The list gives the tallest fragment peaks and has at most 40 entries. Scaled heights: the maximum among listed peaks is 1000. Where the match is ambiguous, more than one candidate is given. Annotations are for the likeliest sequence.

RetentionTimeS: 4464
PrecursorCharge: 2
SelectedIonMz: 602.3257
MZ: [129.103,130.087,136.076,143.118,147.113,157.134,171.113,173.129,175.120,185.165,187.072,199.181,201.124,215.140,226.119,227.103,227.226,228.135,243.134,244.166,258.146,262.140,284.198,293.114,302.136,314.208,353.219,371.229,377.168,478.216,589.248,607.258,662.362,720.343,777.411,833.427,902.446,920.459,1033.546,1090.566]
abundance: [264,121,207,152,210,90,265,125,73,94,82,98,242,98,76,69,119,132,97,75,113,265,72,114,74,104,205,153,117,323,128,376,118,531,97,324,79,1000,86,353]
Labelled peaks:
- 129.103: y1-H2O
- 130.087: y1-NH3
- 143.118: a2
- 147.113: y1
- 171.113: b2
- 173.129: IS-CO internal
- 201.124: IS internal
- 215.140: IE-CO internal
- 243.134: IE internal
- 258.146: GIS internal
- 262.140: y2
- 284.198: b3
- 314.208: ISL internal
- 353.219: b4-H2O
- 371.229: b4
- 377.168: y3
- 478.216: y4
- 589.248: y5-H2O
- 607.258: y5
- 720.343: y6
- 833.427: y7
- 902.446: y8-H2O
- 920.459: y8
- 1033.546: y9
- 1090.566: y10
Sequences that fit:
  LGISLIETDDK - 0.99
Modifications: none
Chemical formula: C52H90N12O20
Calculated mass: 1202.6394 Da
Intensity explained: 79%
Bond coverage: 10 of 10
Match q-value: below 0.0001
Protein: 1-phosphatidylinositol phosphodiesterase-like isoform X1 (si:dkey-152b24.6, E7F6Q4)
Neutral mass: 1202.637 Da

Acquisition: The sample under study is from Danio rerio. Anti-GFP agarose immunoprecipitation from oocyte or embryo lysates, on-bead tryptic digestion; nanoLC (PepMap C18, 120 min gradient) on Orbitrap Exploris 480 or Orbitrap Eclipse with FAIMS, data-dependent acquisition. The peptides result from digestion with trypsin. Peptide fragmentation: HCD.